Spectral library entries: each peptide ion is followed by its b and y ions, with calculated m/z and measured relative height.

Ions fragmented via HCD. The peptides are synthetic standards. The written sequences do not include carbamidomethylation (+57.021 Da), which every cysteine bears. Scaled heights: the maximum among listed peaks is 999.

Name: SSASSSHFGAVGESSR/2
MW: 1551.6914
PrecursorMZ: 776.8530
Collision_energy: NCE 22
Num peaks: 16
349.183 221 y(3)
523.754 274 y(10)(2+)
535.247 500 y(5)
567.270 186 y(11)(2+)
634.315 228 y(6)
644.263 418 b(7)
654.302 349 y(13)(2+)
689.821 269 y(14)(2+)
762.374 999 y(8)
791.332 639 b(8)
909.442 670 y(9)
919.390 174 b(10)
1018.459 613 b(11)
1046.501 391 y(10)
1133.533 187 y(11)
1220.565 170 y(12)

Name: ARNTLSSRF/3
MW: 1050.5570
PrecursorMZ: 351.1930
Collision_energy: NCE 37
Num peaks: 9
166.086 209 y(1)
222.122 57 b(4)(2+)
228.146 211 b(2)
322.187 81 y(2)
342.188 268 b(3)
409.219 296 y(3)
443.236 439 b(4)
496.251 999 y(4)
609.336 38 y(5)

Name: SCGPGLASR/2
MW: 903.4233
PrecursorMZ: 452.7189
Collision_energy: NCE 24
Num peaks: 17
175.119 11 y(1)
248.070 340 b(2)
262.151 32 y(2)
300.677 90 y(6)(2+)
305.091 77 b(3)
329.188 58 y(7)(2+)
333.188 95 y(3)
402.144 3 b(4)
409.203 104 y(8)(2+)
446.272 29 y(4)
459.166 6 b(5)
503.294 53 y(5)
572.250 14 b(6)
600.346 282 y(6)
643.287 4 b(7)
657.368 999 y(7)
817.398 5 y(8)

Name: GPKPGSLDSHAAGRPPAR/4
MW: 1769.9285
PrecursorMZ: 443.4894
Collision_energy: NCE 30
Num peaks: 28
155.081 256 b(2)
175.119 71 y(1)
283.176 112 b(3)
311.511 164 y(9)(3+)
327.196 27 y(6)(2+)
340.521 331 y(10)(3+)
362.714 137 y(7)(2+)
376.701 25 b(8)(2+)
378.864 48 y(11)(3+)
398.233 434 y(8)(2+)
416.558 14 y(12)(3+)
440.262 98 y(4)
444.565 45 b(14)(3+)
445.569 36 y(13)(3+)
464.576 55 y(14)(3+)
466.762 142 y(9)(2+)
488.746 22 b(10)(2+)
496.927 999 y(15)(3+)
510.278 309 y(10)(2+)
524.283 64 b(6)
539.625 94 y(16)(3+)
567.792 261 y(11)(2+)
624.334 76 y(12)(2+)
667.850 154 y(13)(2+)
696.361 524 y(14)(2+)
744.887 60 y(15)(2+)
752.394 79 b(8)
839.426 31 b(9)

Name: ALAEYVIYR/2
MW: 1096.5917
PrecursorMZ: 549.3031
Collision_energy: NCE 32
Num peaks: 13
175.119 68 y(1)
185.128 403 b(2)
256.166 109 b(3)
338.182 81 y(2)
385.208 33 b(4)
451.266 174 y(3)
548.271 9 b(5)
550.335 249 y(4)
647.340 5 b(6)
713.398 546 y(5)
842.441 406 y(6)
913.478 999 y(7)
1026.562 20 y(8)

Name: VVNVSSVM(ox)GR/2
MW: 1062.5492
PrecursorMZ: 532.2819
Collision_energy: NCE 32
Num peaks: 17
175.119 23 y(1)
199.144 390 b(2)
232.140 38 y(2)
283.142 15 y(5)(2+)
313.187 563 b(3)
376.192 10 y(7)(2+)
379.176 41 y(3)
412.255 58 b(4)
433.213 10 y(8)(2+)
478.244 67 y(4)
482.748 23 y(9)(2+)
499.287 14 b(5)
565.276 210 y(5)
652.308 999 y(6)
751.377 265 y(7)
865.420 738 y(8)
964.488 66 y(9)